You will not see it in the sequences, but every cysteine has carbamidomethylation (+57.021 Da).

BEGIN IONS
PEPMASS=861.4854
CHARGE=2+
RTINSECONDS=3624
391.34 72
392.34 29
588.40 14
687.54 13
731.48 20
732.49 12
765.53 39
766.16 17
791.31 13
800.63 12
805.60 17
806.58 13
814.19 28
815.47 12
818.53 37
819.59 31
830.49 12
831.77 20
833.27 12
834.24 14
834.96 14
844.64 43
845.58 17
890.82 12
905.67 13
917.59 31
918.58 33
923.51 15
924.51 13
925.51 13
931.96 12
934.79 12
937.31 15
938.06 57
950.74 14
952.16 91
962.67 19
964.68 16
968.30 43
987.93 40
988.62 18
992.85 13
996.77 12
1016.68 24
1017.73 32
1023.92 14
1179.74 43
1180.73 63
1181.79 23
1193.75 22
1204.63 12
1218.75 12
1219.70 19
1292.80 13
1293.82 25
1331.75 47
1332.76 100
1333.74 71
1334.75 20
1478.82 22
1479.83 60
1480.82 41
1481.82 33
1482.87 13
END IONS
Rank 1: LQGMIYVVSQVLFPK
How sure: 99%
Monoisotopic mass: 1720.9586 Da | Precursor error: -1.4 ppm | Intensity explained: 24% | Bonds covered: 10 of 14 | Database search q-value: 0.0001 | Neutral mass: 1720.956 Da | Order taken from the database: L1-Q2, G3-M4, Q10-V11, P14-K15
Peaks accounted for:
y3 391.34
y6 731.48
y6+i 732.49
y7 818.53
y8 917.59
y9 1016.68
y10 1179.74
b11 1218.75
y11 1292.80
b12 1331.75
b13 1478.82
y13 1480.82
y13+i 1481.82

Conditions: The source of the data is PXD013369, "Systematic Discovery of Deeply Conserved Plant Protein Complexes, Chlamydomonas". This sample is of Chlamydomonas reinhardtii origin. Sample conditions: run type: fraction series; material: whole cells; fraction: 50. The protease here was trypsin. Fragmentation = CID. The fragment scans are low resolution (about ±0.5 m/z).